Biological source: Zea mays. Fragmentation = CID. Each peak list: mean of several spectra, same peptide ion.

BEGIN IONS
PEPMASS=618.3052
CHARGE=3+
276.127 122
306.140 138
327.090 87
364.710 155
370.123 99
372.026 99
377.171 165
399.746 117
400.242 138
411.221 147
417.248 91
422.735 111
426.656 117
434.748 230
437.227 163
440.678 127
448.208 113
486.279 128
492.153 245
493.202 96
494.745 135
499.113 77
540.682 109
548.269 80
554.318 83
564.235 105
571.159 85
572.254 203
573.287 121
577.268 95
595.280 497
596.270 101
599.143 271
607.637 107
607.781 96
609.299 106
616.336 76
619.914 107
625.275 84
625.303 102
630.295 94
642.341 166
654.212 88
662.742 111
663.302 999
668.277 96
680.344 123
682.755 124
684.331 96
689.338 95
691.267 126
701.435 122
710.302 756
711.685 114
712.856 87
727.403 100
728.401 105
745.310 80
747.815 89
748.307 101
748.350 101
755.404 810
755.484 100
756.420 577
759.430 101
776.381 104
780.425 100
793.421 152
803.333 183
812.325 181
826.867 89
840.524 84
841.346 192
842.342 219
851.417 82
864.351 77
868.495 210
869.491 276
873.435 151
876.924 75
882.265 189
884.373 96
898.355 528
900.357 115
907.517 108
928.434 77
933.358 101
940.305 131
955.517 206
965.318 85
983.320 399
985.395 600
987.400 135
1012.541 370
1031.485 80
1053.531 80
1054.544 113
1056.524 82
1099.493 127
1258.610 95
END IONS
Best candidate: TTRPWILSGMDFADSR
Assignment confidence: 99%
Formula: C81H125N23O25S
Share of listed intensity explained: 36%
Backbone bonds with an ion: 9 of 15
Assigned peaks: [(755.40, "b6"), (710.30, "y6"), (985.40, "y9"), (756.42, "b6+i"), (898.36, "y8"), (595.28, "y5"), (1012.54, "b9"), (434.75, "b7(2+)"), (868.50, "b7"), (955.52, "b8"), (841.35, "y7"), (642.34, "b5"), (377.17, "y3"), (440.68, "y8-18(2+)"), (448.21, "y4"), (625.30, "b5-17"), (493.20, "y9(2+)"), (577.27, "y5-18"), (1258.61, "b11")]